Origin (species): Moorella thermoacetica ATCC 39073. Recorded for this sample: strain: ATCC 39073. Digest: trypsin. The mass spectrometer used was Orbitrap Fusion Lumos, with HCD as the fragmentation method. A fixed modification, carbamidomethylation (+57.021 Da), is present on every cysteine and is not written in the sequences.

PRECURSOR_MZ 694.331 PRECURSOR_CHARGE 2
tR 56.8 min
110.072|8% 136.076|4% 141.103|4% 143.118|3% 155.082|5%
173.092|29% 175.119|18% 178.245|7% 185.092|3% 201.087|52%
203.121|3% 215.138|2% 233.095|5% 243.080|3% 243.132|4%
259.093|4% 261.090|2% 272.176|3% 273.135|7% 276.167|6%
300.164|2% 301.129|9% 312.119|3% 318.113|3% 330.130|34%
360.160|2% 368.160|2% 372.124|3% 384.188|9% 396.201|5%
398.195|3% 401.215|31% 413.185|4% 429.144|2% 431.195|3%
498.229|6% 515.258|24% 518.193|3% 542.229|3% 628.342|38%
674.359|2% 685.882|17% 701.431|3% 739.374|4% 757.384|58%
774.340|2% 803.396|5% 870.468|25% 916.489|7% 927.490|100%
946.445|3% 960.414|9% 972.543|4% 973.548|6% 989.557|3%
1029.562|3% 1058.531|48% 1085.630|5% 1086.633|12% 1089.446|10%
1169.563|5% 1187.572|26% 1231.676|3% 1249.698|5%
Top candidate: AEEMGLELNPER 99%
PTMs: none; Elemental formula: C57H94N16O22S; Matched intensity: 74%; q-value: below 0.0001; Measured neutral mass: 1386.647 Da; Residues whose order the peaks leave open: A1-E2, P10-E11
Fragment ions: y(1) (175.119) | y(3) (401.215) | y(4) (515.258) | y(5) (628.342) | y(6) (757.384) | y(7) (870.468) | y(8) (927.490) | y(9) (1058.531) | y(10) (1187.572) | b(2) (201.087) | b(3) (330.130) | b(5) (518.193) | y(3)-NH3 (384.188) | y(4)-NH3 (498.229) | y(6)-H2O (739.374) | y(10)-H2O (1169.563) | b(3)-H2O (312.119) | a(2) (173.092) | internal-LE-CO (215.138) | internal-EM-CO (233.095) | internal-EM-H2O (243.080) | internal-LE (243.132) | internal-EE (259.093) | internal-EM (261.090) | internal-EMG (318.113) | internal-EMGL (431.195)
Probably mixed in: VMEIIEANVNTR, 2+, precursor 694.86. Ions: y(2) (276.167) | b(3) (360.160) | y(6) (674.359) | y(7) (803.396) | y(8) (916.489) | y(9) (1029.562)